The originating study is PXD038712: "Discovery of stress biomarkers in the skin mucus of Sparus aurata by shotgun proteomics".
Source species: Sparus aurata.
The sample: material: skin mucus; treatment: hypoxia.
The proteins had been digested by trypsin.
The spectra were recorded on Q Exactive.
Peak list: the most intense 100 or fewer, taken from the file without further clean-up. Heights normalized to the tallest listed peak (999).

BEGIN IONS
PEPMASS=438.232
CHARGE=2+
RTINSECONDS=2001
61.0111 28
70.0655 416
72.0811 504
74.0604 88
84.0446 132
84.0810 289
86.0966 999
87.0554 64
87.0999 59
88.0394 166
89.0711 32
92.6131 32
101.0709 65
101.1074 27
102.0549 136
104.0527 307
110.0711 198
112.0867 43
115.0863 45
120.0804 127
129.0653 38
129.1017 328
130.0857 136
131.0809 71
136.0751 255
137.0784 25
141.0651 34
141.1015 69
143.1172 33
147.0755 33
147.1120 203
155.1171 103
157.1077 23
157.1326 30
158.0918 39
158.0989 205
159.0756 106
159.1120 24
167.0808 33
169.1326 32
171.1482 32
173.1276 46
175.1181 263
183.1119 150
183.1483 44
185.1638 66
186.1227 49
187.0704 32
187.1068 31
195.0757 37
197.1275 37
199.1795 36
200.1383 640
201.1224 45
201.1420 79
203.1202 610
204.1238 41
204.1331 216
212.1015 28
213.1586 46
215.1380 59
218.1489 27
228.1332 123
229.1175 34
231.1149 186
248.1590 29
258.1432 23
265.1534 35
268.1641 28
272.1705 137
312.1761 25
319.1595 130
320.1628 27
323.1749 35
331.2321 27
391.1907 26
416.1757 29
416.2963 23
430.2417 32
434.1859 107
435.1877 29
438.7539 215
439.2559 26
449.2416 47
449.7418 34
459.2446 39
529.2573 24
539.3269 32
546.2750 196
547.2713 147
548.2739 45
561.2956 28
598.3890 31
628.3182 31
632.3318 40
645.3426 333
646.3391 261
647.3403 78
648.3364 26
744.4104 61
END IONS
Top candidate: MVVSFHR
Probability: 99%
Lower-ranked matches: -
Modified residues: none
Calculated mass: 874.4483 Da
Bonds covered: 6 of 6
Protein: IQ motif containing GTPase activating protein 1 (IQGAP1, A0A671W2W0)
Location: 1132-1138
Precursor neutral mass: 874.449 Da
Residues the ladder does not order: none
Peaks accounted for: 203.1202 [a2] | 72.0811 [immonium V] | 645.3426 [y5] | 104.0527 [immonium M] | 175.1181 [y1] | 110.0711 [immonium H] | 546.2750 [y4] | 231.1149 [b2] | 120.0804 [immonium F] | 744.4104 [y6] | 112.0867 [immonium R-17] | 204.1238 [a2 iso1] | 158.0918 [y1-17] | 459.2446 [y3] | 323.1749 [y5^2] | 628.3182 [y5-17] | 312.1761 [y2] | 157.1077 [y1-18]
Apparently also in the isolation window: NIVLDDGK, 2+, precursor 437.24. Ions: 147.1120 [y1] | 204.1331 [y2] | 228.1332 [b2] | 319.1595 [y3] | 434.1859 [y4] | 547.2713 [y5] | 646.3391 [y6]